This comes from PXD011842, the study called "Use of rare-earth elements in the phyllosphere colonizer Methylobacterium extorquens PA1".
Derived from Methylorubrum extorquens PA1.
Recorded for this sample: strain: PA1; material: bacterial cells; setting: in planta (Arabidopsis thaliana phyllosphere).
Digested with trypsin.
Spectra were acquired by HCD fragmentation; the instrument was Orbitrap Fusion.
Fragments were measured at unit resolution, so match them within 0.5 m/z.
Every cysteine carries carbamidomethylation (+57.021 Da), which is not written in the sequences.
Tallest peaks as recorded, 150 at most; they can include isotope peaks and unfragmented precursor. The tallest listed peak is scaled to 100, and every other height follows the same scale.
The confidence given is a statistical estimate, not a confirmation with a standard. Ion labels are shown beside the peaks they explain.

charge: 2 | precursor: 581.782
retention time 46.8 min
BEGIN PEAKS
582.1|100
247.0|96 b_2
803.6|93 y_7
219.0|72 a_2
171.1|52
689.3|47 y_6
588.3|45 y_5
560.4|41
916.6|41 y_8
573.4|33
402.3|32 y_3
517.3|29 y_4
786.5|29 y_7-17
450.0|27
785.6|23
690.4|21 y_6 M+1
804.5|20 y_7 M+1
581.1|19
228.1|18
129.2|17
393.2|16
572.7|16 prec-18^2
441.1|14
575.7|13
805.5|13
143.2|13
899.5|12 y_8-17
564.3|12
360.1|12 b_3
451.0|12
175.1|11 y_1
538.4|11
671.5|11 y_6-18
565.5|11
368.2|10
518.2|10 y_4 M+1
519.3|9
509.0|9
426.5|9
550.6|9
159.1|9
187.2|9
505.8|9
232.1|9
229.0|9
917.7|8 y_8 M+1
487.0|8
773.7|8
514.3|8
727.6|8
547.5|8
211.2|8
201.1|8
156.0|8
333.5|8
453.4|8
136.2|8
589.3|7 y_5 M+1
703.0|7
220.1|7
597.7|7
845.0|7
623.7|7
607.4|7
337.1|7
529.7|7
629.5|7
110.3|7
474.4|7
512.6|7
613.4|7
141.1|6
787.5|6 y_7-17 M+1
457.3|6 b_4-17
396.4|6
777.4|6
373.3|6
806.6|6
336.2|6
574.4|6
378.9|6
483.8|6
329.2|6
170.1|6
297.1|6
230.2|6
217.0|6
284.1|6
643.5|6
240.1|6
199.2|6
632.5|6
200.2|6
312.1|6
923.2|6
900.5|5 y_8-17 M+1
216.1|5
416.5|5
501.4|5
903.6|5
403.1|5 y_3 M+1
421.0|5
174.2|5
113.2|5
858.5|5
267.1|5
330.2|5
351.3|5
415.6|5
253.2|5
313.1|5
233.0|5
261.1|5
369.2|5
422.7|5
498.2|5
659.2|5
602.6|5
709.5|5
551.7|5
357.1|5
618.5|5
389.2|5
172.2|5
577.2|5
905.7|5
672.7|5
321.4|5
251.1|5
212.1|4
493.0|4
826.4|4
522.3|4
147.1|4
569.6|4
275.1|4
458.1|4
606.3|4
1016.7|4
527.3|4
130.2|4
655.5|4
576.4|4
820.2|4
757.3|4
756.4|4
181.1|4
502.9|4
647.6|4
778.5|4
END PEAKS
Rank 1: DMLNTADNIR (99%)
Modifications: none
Intensity explained: 37%
Backbone bonds with an ion: 7 of 9
Protein: Protein GrpE (grpE, A0A2N9AZI5)
Location: 81-90
Observed mass: 1161.549 Da
Residues whose order the peaks leave open: D1-M2, N8-I9